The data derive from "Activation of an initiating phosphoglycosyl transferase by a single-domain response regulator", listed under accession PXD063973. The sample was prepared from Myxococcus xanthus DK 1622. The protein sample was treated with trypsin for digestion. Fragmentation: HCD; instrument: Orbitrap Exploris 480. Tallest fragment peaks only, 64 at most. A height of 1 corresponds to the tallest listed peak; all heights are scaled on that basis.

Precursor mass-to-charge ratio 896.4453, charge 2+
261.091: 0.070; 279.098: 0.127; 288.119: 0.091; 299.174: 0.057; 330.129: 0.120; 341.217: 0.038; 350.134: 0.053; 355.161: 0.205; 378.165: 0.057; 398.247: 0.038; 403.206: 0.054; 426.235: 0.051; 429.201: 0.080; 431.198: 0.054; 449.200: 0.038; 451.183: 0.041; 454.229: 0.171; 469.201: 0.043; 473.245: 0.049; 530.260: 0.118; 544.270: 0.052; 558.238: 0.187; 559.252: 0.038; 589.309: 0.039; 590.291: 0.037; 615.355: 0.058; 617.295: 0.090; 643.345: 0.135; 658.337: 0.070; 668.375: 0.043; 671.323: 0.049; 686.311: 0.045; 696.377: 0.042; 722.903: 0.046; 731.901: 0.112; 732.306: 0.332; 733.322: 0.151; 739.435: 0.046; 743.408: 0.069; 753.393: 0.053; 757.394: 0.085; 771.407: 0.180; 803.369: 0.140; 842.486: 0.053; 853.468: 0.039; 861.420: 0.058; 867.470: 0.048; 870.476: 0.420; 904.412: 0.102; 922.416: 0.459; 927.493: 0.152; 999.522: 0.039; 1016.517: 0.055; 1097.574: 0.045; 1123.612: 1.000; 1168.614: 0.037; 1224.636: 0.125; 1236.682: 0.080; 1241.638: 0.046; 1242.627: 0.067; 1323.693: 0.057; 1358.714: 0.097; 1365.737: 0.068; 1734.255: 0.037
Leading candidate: LVMEGIQVPAGEVYDAT [good]
Intensity explained: 42%
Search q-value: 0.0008
Species: Myxococcus xanthus
Observed mass: 1790.876 Da
Peptide ends: one end was not made by the enzyme
Order not fixed by the main ion series: L1-E4, P9-E12, Y14-T17
Ions assigned:
288.12	y3-H2O
299.17	internal GIQ
341.22	internal IQV
350.13	internal YDA
355.16	internal PAGE
378.17	internal VYD
431.20	internal MEGI
449.20	internal GEVY
451.18	y4-H2O
454.23	internal PAGEV
469.20	y4
473.25	b4
530.26	b5
615.36	a6
617.30	internal PAGEVY
643.35	b6
743.41	a7
753.39	b7-H2O
771.41	b7
842.49	a8
870.48	b8
904.41	y9-H2O
922.42	y9
1224.64	b12
1323.69	b13